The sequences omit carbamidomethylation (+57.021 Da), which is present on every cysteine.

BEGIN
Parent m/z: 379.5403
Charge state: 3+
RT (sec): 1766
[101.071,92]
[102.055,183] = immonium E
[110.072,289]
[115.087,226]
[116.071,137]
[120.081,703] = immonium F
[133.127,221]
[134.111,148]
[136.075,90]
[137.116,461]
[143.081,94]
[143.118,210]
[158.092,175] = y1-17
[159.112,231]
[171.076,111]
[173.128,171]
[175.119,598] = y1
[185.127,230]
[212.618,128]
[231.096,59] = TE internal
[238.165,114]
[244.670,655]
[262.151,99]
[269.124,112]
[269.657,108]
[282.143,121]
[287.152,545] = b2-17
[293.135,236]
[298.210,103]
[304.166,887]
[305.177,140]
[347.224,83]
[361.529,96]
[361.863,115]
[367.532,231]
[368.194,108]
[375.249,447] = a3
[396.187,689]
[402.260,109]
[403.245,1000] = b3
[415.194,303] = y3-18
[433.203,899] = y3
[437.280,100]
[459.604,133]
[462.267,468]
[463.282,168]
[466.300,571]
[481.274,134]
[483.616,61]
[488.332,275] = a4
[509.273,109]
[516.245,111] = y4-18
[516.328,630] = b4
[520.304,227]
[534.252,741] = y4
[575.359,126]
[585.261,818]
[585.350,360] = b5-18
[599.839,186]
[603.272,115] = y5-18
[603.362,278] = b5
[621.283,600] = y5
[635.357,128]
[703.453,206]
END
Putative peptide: FRVLSTEER
P(correct): 99%
Chemical formula: C49H81N15O16 | Monoisotopic mass: 1135.5986 Da | Mass error: +0.4 ppm | Explained intensity: 44% | Protein match: WD repeat and HMG-box DNA-binding protein 1 (WDHD1, O75717) | Position in protein: 1054-1062 | Precursor neutral mass: 1135.599 Da

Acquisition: The specimen is from Homo sapiens. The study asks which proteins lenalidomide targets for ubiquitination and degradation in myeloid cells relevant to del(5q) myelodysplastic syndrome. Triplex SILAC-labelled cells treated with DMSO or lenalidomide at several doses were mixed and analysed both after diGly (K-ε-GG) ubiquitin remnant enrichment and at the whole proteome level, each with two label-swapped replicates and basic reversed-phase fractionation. Sample details: extract: whole proteome; method: triplex SILAC (light/medium/heavy), basic reversed-phase fractionation, Q Exactive; silac mix: light DMSO, medium lenalidomide 1 uM, heavy lenalidomide 10 uM; fraction: 01. enzyme=trypsin. Fragmentation method: HCD.